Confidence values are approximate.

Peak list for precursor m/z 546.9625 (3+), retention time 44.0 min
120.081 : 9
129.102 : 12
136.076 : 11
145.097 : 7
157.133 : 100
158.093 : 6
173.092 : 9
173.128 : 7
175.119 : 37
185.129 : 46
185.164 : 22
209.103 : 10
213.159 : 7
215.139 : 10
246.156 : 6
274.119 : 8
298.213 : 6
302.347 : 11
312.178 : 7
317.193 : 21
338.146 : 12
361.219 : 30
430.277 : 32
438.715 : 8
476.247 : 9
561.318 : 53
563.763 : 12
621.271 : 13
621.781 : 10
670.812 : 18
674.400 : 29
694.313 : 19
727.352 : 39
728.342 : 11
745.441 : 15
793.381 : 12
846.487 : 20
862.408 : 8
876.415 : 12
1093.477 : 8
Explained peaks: 175.119 (y1+) | 246.156 (y2+) | 317.193 (y3+) | 430.277 (y4+) | 561.318 (y5+) | 674.400 (y6+) | 745.441 (y7+) | 846.487 (y8+) | 209.103 (b2+) | 338.146 (b3+) | 694.313 (b7+) | 793.381 (b8+) | 158.093 (y1-NH3+) | 876.415 (b9-H2O+) | 438.715 (b9-H2O++) | 145.097 (int(TA-CO)) | 157.133 (int(AL-CO)) | 173.092 (int(TA)) | 185.129 (int(AL))
Interpretation: AHELGEGVTALMLAAR
Posterior probability: 0.90
Monoisotopic mass: 1637.8559 Da
Intensity explained: 63%
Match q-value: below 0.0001
Observed mass: 1637.866 Da
Order not shown by the fragments: A1-H2, L4-G7

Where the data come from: The sample was sourced from Giardia duodenalis assemblage B. Sample conditions: strain: WBC6; material: trophozoites; genotype: wild type (untransfected); medium: modified TYI-S-33. Peptides were produced with trypsin as the protease. Data were collected with HCD fragmentation on Q Exactive HF.